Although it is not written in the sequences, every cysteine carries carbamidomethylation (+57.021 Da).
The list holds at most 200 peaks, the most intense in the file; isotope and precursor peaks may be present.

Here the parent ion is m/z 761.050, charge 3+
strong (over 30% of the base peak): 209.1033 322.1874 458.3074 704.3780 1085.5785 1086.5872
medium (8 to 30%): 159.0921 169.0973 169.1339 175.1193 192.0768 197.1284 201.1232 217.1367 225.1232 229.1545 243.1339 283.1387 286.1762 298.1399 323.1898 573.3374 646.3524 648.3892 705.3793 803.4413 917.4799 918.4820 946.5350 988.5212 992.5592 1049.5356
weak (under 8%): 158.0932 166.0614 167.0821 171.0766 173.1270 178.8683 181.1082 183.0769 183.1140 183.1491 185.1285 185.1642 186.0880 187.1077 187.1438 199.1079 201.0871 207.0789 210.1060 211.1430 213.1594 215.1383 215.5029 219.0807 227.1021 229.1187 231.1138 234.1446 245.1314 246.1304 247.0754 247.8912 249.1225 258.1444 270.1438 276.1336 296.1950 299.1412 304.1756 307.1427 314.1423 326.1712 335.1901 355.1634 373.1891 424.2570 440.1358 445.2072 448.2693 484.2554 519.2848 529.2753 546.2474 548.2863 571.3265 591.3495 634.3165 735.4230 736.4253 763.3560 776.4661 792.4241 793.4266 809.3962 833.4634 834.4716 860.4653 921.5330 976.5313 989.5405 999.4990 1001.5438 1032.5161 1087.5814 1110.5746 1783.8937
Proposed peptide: PVLNFYEAN(+0.98)FPANVMDVIAR
Probability correct: 0.95
Order not fixed by the main ion series: P1-V2, L3-N4, Y6-F10, V17-A19
Assigned peaks:
158.0932: y1-17
169.1339: a2
175.1193: y1
197.1284: b2
283.1387: internal-PAN
424.2570: b4
458.3074: y4
571.3265: b5
573.3374: y5
704.3780: y6
705.3793: y6 isotope
803.4413: y7
917.4799: y8
918.4820: y8 isotope
988.5212: y9
1085.5785: y10
1086.5872: y10 isotope
1087.5814: y10 2nd isotope

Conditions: The origin of the sample is Homo sapiens. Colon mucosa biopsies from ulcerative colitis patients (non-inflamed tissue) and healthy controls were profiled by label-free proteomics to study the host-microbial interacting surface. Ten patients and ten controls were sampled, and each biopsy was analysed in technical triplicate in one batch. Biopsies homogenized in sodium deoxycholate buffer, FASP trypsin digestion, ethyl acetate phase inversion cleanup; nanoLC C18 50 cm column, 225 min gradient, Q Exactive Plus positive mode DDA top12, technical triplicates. Recorded for this sample: material: colon mucosa biopsy (sigmoid); clinical group: ulcerative colitis (non-inflamed tissue); method: nanoLC C18, Q Exactive Plus, positive DDA, label-free. enzyme=trypsin. For these spectra the fragmentation method was HCD.